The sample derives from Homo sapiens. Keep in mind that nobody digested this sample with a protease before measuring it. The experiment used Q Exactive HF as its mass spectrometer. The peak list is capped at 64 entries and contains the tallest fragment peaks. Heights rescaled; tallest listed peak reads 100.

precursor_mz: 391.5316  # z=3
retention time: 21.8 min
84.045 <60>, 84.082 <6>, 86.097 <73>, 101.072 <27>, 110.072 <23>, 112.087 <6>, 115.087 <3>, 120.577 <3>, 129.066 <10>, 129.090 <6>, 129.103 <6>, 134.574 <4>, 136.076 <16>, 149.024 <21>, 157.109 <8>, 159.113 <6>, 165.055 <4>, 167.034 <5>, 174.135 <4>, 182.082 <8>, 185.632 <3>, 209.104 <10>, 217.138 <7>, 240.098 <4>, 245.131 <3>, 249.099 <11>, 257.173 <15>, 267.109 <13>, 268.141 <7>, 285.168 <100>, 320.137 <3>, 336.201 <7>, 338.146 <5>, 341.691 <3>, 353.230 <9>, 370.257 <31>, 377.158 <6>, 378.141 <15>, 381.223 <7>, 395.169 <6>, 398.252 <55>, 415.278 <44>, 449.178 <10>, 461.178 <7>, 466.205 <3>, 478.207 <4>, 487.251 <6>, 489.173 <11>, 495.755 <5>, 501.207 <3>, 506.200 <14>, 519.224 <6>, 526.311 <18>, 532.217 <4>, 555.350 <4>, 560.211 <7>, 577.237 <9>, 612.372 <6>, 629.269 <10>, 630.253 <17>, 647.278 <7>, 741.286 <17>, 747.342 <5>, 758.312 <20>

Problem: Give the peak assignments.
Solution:
| m/z | ion |
|---|---|
| 182.082 | y1 +Y |
| 519.224 | y4 +EHA |
| 647.278 | y5 +Q |
| 285.168 | b2 +RQ |
| 398.252 | b3 +L |
| 526.311 | b4 +Q |
| 501.207 | y4-H2O |
| 629.269 | y5-H2O |
| 630.253 | y5-NH3 |
| 758.312 | y6-NH3 |
| 268.141 | b2-NH3 |
| 134.574 | b2-NH3^2 |
| 381.223 | b3-NH3 |
| 487.251 | b8-H2O^2 |
| 257.173 | a2 |
| 370.257 | a3 |
| 209.104 | int HA |
| 249.099 | int EH-H2O |
| 267.109 | int EH |
| 320.137 | int EHA-H2O |
| 338.146 | int EHA |
| 377.158 | int QEH-H2O |
| 395.169 | int QEH |
| 466.205 | int QEHA |
| 84.045 | imm. E-H2O |
| 86.097 | imm. L/I |
| 101.072 | imm. Q |
| 110.072 | imm. H |
| 112.087 | imm. R-NH3 |
| 136.076 | imm. Y |

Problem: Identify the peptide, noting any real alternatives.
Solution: RQLQQEHAY
Reliability: very high
Alternatives: none